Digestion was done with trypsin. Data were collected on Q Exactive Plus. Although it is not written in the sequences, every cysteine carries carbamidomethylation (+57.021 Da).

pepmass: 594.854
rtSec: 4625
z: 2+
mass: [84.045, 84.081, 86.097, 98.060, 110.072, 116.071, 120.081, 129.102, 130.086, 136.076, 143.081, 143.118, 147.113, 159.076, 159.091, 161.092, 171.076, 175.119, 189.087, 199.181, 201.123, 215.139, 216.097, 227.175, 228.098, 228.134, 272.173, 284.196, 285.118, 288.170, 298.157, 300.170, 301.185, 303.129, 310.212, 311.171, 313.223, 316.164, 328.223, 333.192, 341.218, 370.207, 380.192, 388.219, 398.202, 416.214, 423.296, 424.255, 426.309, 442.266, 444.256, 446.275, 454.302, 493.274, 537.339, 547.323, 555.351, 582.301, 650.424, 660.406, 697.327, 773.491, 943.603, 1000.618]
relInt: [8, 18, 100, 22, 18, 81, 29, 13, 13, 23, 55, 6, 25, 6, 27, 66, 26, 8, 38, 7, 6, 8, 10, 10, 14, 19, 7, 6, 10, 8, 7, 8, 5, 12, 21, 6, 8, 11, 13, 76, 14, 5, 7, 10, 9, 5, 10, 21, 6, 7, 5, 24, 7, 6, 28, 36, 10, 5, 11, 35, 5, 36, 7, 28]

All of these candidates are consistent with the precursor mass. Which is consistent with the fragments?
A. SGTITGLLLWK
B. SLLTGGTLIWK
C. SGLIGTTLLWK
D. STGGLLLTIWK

The answer is D, STGGLLLTIWK.

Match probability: 99%
Annotated peaks: 84.081 [immonium K-NH3]; 86.097 [immonium L/I]; 129.102 [y1-H2O+]; 130.086 [y1-NH3+]; 147.113 [y1+]; 159.076 [int TG]; 159.091 [immonium W]; 161.092 [a2+]; 171.076 [b2-H2O+]; 189.087 [b2+]; 199.181 [int LL-CO]; 215.139 [int LT]; 216.097 [int TGG]; 227.175 [int LL]; 228.098 [b3-H2O+]; 228.134 [int GGL]; 272.173 [int IW-CO]; 284.196 [int GLL]; 285.118 [b4-H2O+]; 300.170 [int IW]; 303.129 [b4+]; 310.212 [int LLT-H2O]; 316.164 [y2-NH3+]; 328.223 [int LLT]; 333.192 [y2+]; 341.218 [int GGLL]; 388.219 [a5+]; 398.202 [b5-H2O+]; 416.214 [b5+]; 446.275 [y3+]; 547.323 [y4+]; 660.406 [y5+]; 773.491 [y6+]; 943.603 [y8+]; 1000.618 [y9+]